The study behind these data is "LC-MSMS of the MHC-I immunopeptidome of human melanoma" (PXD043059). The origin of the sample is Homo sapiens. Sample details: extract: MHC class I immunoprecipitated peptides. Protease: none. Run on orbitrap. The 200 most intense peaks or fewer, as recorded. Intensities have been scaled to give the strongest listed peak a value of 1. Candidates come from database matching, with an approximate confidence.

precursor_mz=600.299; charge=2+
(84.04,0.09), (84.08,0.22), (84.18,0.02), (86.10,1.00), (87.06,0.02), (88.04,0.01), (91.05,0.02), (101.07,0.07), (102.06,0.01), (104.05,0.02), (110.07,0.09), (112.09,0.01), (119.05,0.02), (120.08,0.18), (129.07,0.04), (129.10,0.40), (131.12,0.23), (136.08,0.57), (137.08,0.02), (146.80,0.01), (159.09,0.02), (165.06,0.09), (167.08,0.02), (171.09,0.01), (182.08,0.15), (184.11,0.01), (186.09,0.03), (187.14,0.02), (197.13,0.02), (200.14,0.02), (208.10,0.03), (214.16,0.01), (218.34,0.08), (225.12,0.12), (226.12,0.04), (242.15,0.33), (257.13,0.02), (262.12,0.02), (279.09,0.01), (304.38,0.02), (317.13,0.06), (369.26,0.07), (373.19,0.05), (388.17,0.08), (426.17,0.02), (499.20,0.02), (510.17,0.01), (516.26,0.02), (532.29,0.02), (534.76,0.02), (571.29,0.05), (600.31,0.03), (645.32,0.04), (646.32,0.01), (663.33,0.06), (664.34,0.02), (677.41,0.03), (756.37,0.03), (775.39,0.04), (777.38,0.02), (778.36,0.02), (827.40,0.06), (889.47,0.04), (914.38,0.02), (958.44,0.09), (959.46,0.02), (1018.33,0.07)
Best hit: IQMANAKFNY (confidence 99%)
Elemental formula: C54H82N14O15S
Calculated monoisotopic mass: 1198.5805 Da
Share of listed intensity explained: 65%
Protein match: Cytoplasmic dynein 1 heavy chain 1 (DYNC1H1, Q14204)
Protein's organism: Homo sapiens
Neutral mass: 1198.583 Da
Residues whose order the peaks leave open: I1-Q2, N5-A6, K7-N9
What each peak is:
immonium Q-NH3	84.04
immonium K-NH3	84.08
immonium L/I	86.10
immonium N	87.06
immonium Q	101.07
immonium M	104.05
immonium F	120.08
immonium Y	136.08
immonium Y+i	137.08
y1	182.08
internal AN	186.09
internal AK	200.14
a2	214.16
b2-NH3	225.12
b2	242.15
internal ANA	257.13
internal FN	262.12
y2-NH3	279.09
internal MAN	317.13
b3	373.19
internal MANA	388.17
y3-NH3	426.17
y4	571.29
y6	756.37
y7	827.40
y8	958.44